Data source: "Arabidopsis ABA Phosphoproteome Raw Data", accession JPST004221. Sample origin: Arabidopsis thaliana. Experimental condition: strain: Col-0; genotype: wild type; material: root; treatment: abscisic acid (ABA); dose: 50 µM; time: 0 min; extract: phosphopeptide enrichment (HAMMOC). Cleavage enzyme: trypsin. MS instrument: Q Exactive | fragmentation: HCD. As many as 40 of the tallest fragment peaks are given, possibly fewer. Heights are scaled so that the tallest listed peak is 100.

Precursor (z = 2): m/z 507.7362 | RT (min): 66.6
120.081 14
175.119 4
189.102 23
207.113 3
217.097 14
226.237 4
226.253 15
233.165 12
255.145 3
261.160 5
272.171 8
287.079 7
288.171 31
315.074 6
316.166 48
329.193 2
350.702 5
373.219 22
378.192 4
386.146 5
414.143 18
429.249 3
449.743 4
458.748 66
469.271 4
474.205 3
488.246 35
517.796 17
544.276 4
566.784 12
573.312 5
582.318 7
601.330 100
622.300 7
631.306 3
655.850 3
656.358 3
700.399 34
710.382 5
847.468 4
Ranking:
1. S(ph)FVLDTPR (99%)
Molecular formula: C42H68N11O16P | Monoisotopic mass: 1013.4583 Da | Explained intensity: 70% | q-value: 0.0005 | Observed mass: 1013.458 Da | Order not fixed by the main ion series: none
Assignments:
  120.08 imm(F)
  175.12 y(1)
  217.10 b(2)-H3PO4
  255.15 y(2)-NH3
  272.17 y(2)
  287.08 a(2)
  315.07 b(2)
  316.17 b(3)-H3PO4
  350.70 y(6)++
  373.22 y(3)
  386.15 a(3)
  414.14 b(3)
  429.25 b(4)-H3PO4
  458.75 prec-H3PO4++
  488.25 y(4)
  544.28 b(5)-H3PO4
  601.33 y(5)
  700.40 y(6)
  847.47 y(7)